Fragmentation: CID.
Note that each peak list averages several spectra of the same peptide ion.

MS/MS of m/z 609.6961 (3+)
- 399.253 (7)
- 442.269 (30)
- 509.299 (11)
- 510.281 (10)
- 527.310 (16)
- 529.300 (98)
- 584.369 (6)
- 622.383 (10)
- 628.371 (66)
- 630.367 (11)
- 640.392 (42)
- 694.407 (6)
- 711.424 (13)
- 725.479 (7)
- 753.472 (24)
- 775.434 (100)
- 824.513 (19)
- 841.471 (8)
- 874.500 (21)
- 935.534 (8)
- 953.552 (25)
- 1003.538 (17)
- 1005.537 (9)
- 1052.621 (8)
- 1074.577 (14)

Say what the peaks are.
y7 = 775.434, y5 = 529.300, y6 = 628.371, b6 = 640.392, y4 = 442.269, b9 = 953.552, b7 = 753.472, y8 = 874.500, b8 = 824.513, y9 = 1003.538, b5 = 527.310, y10 = 1074.577, b5-H2O = 509.299, b6-H2O = 622.383, b5-NH3 = 510.281, b9-H2O = 935.534, b10 = 1052.621, internal TALL = 399.253, a7 = 725.479

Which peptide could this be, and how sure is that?
LQTALLLAEVFVSGLPR
Assignment confidence: very high

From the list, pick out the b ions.
b5, b6, b7, b8, b9 and b10.

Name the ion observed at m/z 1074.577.
The peak at m/z 1074.577 belongs to y10, i.e. the last 10 residues (AEVFVSGLPR), charge 1+.